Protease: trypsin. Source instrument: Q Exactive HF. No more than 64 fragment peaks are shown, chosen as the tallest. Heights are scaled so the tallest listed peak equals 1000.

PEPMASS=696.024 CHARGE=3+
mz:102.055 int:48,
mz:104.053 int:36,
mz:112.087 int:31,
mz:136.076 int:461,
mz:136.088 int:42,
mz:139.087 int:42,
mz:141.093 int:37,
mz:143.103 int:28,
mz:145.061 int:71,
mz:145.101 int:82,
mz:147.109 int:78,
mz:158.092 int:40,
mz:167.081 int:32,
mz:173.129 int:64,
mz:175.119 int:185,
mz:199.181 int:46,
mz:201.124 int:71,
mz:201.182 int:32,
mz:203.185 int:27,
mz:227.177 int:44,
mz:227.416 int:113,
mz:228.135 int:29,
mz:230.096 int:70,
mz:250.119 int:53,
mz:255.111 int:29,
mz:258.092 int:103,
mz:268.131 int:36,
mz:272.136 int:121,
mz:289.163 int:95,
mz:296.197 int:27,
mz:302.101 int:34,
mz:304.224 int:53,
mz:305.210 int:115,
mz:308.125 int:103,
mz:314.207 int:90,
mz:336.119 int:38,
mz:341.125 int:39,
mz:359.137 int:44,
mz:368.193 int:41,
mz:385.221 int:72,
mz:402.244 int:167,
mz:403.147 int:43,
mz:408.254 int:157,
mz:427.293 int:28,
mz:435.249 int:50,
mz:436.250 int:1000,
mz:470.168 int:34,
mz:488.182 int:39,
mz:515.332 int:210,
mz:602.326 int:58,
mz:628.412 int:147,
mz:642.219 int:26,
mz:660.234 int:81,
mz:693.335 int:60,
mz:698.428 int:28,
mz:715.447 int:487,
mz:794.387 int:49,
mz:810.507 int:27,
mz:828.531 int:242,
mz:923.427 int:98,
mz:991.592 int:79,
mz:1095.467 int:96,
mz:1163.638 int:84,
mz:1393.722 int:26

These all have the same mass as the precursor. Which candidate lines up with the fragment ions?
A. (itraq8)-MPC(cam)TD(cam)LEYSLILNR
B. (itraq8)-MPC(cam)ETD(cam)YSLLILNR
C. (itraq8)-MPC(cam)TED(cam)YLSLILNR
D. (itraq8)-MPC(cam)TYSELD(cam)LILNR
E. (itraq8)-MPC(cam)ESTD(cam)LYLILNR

Answer C: (itraq8)-MPC(cam)TED(cam)YLSLILNR.

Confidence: 90%
Peaks accounted for:
- 175.119: y1
- 289.163: y2
- 402.244: y3
- 515.332: y4
- 628.412: y5
- 715.447: y6
- 828.531: y7
- 991.592: y8
- 1163.638: y9
- 1393.722: y11
- 436.250: b1
- 693.335: b3
- 794.387: b4
- 923.427: b5
- 1095.467: b6
- 158.092: y1-NH3
- 272.136: y2-NH3
- 385.221: y3-NH3
- 698.428: y6-NH3
- 810.507: y7-H2O
- 408.254: a1
- 173.129: internal-LS-CO
- 199.181: internal-LI-CO
- 201.124: internal-LS
- 227.177: internal-LI
- 228.135: internal-LN
- 230.096: internal-PC(cam)-CO
- 258.092: internal-PC(cam)
- 296.197: internal-LSL-H2O
- 308.125: internal-D(cam)Y-CO
- 314.207: internal-LSL
- 336.119: internal-D(cam)Y
- 341.125: internal-PC(cam)T-H2O
- 359.137: internal-PC(cam)T
- 403.147: internal-TED(cam)
- 427.293: internal-LSLI
- 488.182: internal-PC(cam)TE
- 102.055: immonium E
- 104.053: immonium M
- 112.087: immonium R-NH3
- 136.076: immonium Y
- 305.210: tag ion